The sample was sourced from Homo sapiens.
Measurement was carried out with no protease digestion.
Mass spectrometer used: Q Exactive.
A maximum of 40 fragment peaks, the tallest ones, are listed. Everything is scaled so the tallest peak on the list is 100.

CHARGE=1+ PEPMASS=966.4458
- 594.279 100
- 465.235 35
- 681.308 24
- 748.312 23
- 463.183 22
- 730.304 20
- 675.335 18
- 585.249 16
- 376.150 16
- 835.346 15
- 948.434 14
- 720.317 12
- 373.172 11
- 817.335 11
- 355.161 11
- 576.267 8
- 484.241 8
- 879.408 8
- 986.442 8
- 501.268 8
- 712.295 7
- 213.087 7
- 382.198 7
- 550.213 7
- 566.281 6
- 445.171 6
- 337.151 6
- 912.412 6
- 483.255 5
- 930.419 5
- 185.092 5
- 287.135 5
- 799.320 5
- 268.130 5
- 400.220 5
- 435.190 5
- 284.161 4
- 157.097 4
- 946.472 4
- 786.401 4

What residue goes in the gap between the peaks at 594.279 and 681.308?
Between the peaks lies a gap of 87.029, matching serine (S), for which the residue mass is 87.032.

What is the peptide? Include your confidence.
SPTSPDYSL
Posterior probability: 99%

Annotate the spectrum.
ion	m/z
a2	157.097
b2	185.092
internal-PD	213.087
b4-18	355.161
b4	373.172
internal-PDY	376.150
y3	382.198
internal-SPDY	463.183
y5-18	576.267
b6	585.249
y5	594.279
y6	681.308
a7	720.317
b7-18	730.304
b7	748.312
b8-18	817.335
b8	835.346
y8	879.408
prec-18	948.434

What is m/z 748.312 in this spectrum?
m/z 748.312, ion b7, the first 7 residues (SPTSPDY), charge 1+.

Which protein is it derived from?
SAM and SH3 domain-containing protein 3 (SASH3, O75995), residues 110 to 118.

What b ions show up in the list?
b2, b4, b6, b7 and b8.

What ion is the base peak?
Assignment for m/z 594.279: y5, i.e. the last 5 residues (PDYSL), charge 1+.